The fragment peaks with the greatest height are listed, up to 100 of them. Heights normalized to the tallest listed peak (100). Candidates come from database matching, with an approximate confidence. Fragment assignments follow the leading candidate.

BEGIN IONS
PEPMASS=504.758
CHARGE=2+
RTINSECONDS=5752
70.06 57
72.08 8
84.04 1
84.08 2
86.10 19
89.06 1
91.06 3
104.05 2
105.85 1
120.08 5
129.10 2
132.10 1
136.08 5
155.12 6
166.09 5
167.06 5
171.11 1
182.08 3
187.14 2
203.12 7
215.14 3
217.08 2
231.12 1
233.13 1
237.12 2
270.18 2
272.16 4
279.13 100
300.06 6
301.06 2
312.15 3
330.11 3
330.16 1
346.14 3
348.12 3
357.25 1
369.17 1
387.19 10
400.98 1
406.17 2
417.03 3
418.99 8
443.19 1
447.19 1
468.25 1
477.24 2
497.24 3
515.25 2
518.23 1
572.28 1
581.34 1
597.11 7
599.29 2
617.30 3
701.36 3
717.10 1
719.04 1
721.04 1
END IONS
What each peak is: 182.08 y1; 279.13 y2; 231.12 b2; 346.14 b3; 447.19 b4; 617.30 b6; 599.29 b6-H2O; 203.12 a2; 171.11 internal LG; 187.14 internal TL-CO; 215.14 internal TL; 217.08 internal DT; 272.16 internal TLG; 312.15 internal DTL-H2O; 330.11 internal MDT-H2O; 330.16 internal DTL; 348.12 internal MDT; 387.19 internal DTLG; 70.06 immonium P; 72.08 immonium V; 86.10 immonium L/I; 104.05 immonium M; 136.08 immonium Y
What it could be:
1) VMDTLGIPY (98%)
Intensity explained: 74%; Cleavages seen: 6 of 8; Protein: Abnormal spindle-like microcephaly-associated protein (ASPM, Q8IZT6); Protein positions: 3469-3477

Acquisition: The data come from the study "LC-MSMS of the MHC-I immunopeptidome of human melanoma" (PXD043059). The sample analysed here came from Homo sapiens. Sample details: extract: MHC class I immunoprecipitated peptides. Digestion enzyme: none used. Instrument = orbitrap.